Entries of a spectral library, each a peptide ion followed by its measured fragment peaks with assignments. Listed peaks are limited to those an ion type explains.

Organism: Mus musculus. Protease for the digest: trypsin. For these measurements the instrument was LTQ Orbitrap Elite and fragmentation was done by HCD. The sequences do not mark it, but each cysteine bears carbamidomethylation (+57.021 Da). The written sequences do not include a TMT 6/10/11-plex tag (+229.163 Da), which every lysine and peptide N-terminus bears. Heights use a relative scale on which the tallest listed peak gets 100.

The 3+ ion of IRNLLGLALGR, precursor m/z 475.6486
112.09 20 imm. R-NH3
143.12 12 internal LG-CO
157.13 12 internal LA-CO
158.09 25 y1-NH3+
171.11 15 internal LG
175.12 53 y1+
185.13 8 internal LA
215.11 32 y2-NH3+
230.17 67 tag ion
232.14 13 y2+
242.15 26 internal GLA
250.18 22 b2++
284.20 9 internal LLG
298.69 9 b3-NH3++
307.20 19 b3++
315.26 7 a1+
328.20 15 y3-NH3+
343.26 17 b1+
345.23 19 y3+
355.23 7 b4-NH3++
399.24 7 y4-NH3+
416.26 42 y4+
420.29 9 b5++
448.80 27 b6++
482.33 25 b2-NH3+
505.34 33 b7++
529.35 19 y5+
540.86 31 b8++
541.84 6 y10++
586.37 100 y6+
596.37 78 b3-NH3+
625.90 7 b10++
699.45 39 y7+
709.46 24 b4-NH3+
812.54 13 y8+
822.53 6 b5-NH3+
879.56 12 b6-NH3+
896.59 15 b6+
926.59 17 y9+
1065.66 10 y10-NH3+
Certainty: 0.99

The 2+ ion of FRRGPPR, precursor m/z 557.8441
112.09 19 imm. R-NH3
157.11 12 y1-H2O+
158.09 5 y1-NH3+
175.12 28 y1+
230.17 23 tag ion
255.15 6 y2-NH3+
272.17 5 y2+
352.20 7 y3-NH3+
365.22 5 b4-NH3++
369.23 14 y3+
377.24 6 b1+
409.22 5 y4-NH3+
413.75 7 b5-NH3++
426.25 23 y4+
462.27 5 b6-NH3++
470.78 9 b6++
533.34 8 b2+
548.84 8 precursor-H2O++
549.33 100 precursor-NH3++
565.32 6 y5-NH3+
582.35 5 y5+
Certainty: 0.99

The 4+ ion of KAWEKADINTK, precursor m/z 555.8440
230.17 100 tag ion
294.22 7 b1++
376.28 34 y1+
422.78 6 b3++
477.32 38 y2+
487.30 12 b4++
506.31 38 b7+++
591.37 22 y3+
624.39 19 y7++
673.37 6 internal EKAD
687.43 38 y4-NH3+
704.45 20 y4+
758.96 12 b7++
817.47 5 y10++
819.48 9 y5+
890.52 8 y6+
Certainty: 0.99

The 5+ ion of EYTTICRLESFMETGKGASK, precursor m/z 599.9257
102.06 13 imm. E
104.05 21 imm. M
120.08 100 imm. F
136.08 14 imm. Y
230.17 96 tag ion
359.21 9 b1+
376.28 30 y1+
463.31 12 y2+
503.33 30 y6++
553.85 27 y7++
577.30 12 b7++
591.37 19 y4+
618.38 13 y8++
618.88 14 y8++ isotope
698.36 11 b9++
698.87 19 b9++ isotope
724.38 12 b4+
732.88 10 b10-H2O++
733.38 15 b10-NH3++
741.88 18 b10++
792.43 8 y11-NH3++
815.42 17 b11++
1136.57 9 b7-NH3+
Certainty: 0.99

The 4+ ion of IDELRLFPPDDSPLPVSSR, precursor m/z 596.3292
102.05 39 imm. E
120.08 70 imm. F
175.12 32 y1+
230.17 100 tag ion
273.16 11 y5++
315.26 14 a1+
332.16 11 y3-NH3+
343.25 30 b1+
349.18 13 y3+
425.17 10 internal PPDD
448.25 19 y4+
545.30 79 y5+
558.83 21 b7++
713.40 10 b10++
755.44 15 y7+
770.92 20 b11++
805.92 9 b12-NH3++
Certainty: 0.99